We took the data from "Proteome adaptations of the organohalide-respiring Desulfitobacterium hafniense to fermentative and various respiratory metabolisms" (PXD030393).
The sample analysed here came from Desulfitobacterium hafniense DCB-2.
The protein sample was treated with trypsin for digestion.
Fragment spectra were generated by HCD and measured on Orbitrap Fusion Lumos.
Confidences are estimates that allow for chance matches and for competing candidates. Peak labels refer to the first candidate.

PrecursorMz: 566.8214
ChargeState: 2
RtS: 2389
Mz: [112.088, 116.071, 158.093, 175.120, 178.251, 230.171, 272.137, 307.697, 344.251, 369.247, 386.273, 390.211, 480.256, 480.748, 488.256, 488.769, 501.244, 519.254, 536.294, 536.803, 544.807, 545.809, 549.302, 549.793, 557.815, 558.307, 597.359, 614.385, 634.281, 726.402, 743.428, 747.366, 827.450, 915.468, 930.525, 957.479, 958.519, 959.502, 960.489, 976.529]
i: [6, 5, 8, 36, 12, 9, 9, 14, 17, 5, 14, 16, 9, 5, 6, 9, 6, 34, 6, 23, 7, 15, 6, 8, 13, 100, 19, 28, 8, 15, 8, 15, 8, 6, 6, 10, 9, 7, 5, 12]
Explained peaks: y1 at 175.12 | y3 at 390.21 | y4 at 519.25 | y5 at 634.28 | y6 at 747.37 | b1 at 386.27 | b3 at 614.39 | b4 at 743.43 | b6 at 958.52 | y1-NH3 at 158.09 | y2-NH3 at 272.14 | y4-H2O at 501.24 | b3-NH3 at 597.36 | b4-NH3 at 726.40 | b5-NH3 at 827.45 | a6 at 930.53 | parent-H2O++ at 557.82 | parent-NH3++ at 558.31 | imm. R-NH3 at 112.09 | intact tag at 230.17
Candidate: [TMT6plex]-RIDETNR
P(correct): 0.99
Not ruled out: n/a
Modifications: a TMT 6/10/11-plex tag on the N-terminus | Precursor mass error: +7.3 ppm | Backbone bonds with an ion: 5 of 6 | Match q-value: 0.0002